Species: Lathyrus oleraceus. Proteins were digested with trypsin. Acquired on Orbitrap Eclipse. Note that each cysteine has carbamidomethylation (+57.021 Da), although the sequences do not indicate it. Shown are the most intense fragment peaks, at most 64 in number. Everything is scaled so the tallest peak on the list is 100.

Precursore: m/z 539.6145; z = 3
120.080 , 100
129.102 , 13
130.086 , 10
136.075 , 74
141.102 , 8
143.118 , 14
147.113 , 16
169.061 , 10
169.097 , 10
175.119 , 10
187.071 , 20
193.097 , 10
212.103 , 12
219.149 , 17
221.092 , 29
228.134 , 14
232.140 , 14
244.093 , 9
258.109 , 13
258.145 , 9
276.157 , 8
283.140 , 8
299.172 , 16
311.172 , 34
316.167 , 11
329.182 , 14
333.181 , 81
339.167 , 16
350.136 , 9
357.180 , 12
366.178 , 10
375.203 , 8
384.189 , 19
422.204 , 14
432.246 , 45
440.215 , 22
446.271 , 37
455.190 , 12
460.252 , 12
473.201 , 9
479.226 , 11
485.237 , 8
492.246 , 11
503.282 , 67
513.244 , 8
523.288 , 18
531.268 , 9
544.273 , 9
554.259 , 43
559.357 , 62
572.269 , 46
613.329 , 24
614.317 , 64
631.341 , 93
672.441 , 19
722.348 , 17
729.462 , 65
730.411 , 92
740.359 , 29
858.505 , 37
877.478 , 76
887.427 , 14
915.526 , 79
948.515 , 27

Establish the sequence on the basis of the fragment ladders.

Precursor record: m/z 539.6145 | charge 3+ | neutral mass 1615.822 Da.

y ladder, read from the C-terminal end, beginning with water plus a proton (19.018):
y1 147.113: +128.095 = K
y2 276.157: +129.044 = E
y3 333.181: +57.024 = G
y4 432.246: +99.065 = V
y5 503.282: +71.036 = A
y6 631.341: +128.059 = Q
y7 730.411: +99.070 = V
y8 877.478: +147.067 = F
y9 948.515: +71.037 = A
Step from the final y ion to the whole peptide (MH+): 668.31 = residues left unassigned

The b ladder begins at 1.007 (a proton) and is read from the N-terminus:
b? 187.071: +186.064 = possibly W, or A + D, or E + G
b? 258.109: +71.038 = A
b? 357.180: +99.071 = V
b? 572.269: +215.089 = possibly N + T, or Q + S
b? 740.359: +168.090 = possibly A + P
b? 887.427: +147.068 = F

Joining the ladders at b 572.269 and y 948.515: 97.05 = P

Combined: [186.064 Da]AV[215.089 Da]PAFVQAVGEK. These steps give only the mass of each gap.

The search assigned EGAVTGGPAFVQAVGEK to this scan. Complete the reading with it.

186.064: EG, 186.064 by calculation
215.089: TGG, 215.091 by calculation
Peptide mass: 1615.821 Da (calculated).

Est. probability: 99%
Peak labels:
120.08  immonium F
129.10  y1-H2O
130.09  y1-NH3
141.10  internal-PA-CO
147.11  y1
169.06  b2-H2O
169.10  internal-PA
187.07  b2
212.10  internal-GGP
228.13  internal-VQ
258.11  b3
258.15  y2-H2O
276.16  y2
283.14  internal-GGPA
299.17  internal-VQA
316.17  internal-PAF
329.18  a4
333.18  y3
339.17  b4-H2O
357.18  b4
375.20  internal-FVQ
432.25  y4
440.22  b5-H2O
503.28  y5
523.29  y10++
544.27  a7
554.26  b7-H2O
572.27  b7
613.33  y6-H2O
614.32  y6-NH3
631.34  y6
722.35  b9-H2O
730.41  y7
740.36  b9
877.48  y8
887.43  b10
948.52  y9
Probable second peptide in the scan: YGEGLLLGTR, charge 2, m/z 539.80; its peaks: y1 175.12, b2 221.09, b3 350.14, y4 446.27, y5 559.36, y6 672.44, y7 729.46, y8 858.51, y9 915.53